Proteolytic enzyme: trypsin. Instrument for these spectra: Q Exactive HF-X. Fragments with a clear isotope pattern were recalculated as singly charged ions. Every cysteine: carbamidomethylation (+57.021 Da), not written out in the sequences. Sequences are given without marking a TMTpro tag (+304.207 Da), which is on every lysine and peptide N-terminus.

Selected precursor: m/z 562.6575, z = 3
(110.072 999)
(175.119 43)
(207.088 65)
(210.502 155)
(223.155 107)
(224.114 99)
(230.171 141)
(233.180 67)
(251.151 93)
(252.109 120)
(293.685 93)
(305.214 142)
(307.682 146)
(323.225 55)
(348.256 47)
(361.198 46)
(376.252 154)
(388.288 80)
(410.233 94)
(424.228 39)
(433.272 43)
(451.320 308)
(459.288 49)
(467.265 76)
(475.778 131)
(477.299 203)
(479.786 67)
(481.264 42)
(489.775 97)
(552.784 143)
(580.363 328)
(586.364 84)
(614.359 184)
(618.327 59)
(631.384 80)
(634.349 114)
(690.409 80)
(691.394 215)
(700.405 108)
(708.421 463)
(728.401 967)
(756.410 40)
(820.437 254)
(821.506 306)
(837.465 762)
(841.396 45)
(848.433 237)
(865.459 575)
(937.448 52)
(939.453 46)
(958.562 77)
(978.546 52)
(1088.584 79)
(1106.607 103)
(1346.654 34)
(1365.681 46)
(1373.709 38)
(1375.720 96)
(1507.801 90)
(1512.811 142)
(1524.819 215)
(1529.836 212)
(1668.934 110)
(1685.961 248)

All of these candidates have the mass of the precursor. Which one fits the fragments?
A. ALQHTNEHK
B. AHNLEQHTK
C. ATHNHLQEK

C, that is, ATHNHLQEK. Ion types: b and y; matched: 3 for A, 3 for B and 16 for C.

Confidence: very strong
Peak annotations: 451.320 (y1), 580.363 (y2), 708.421 (y3), 821.506 (y4), 958.562 (y5), 479.786 (y5^2+), 376.252 (b1), 477.299 (b2), 614.359 (b3), 307.682 (b3^2+), 728.401 (b4), 865.459 (b5), 978.546 (b6), 489.775 (b6^2+), 1106.607 (b7), 618.327 (b8^2+), 690.409 (y3-18), 691.394 (y3-17), 459.288 (b2-18), 848.433 (b5-17), 424.228 (b5-18^2+), 481.264 (b6-17^2+), 1088.584 (b7-18), 348.256 (a1), 586.364 (a3), 700.405 (a4), 837.465 (a5), 1685.961 (precursor), 223.155 (int. HL-28), 224.114 (int. HN-28), 251.151 (int. HL), 252.109 (int. HN), 110.072 (imm. H), 305.214 (tag ion)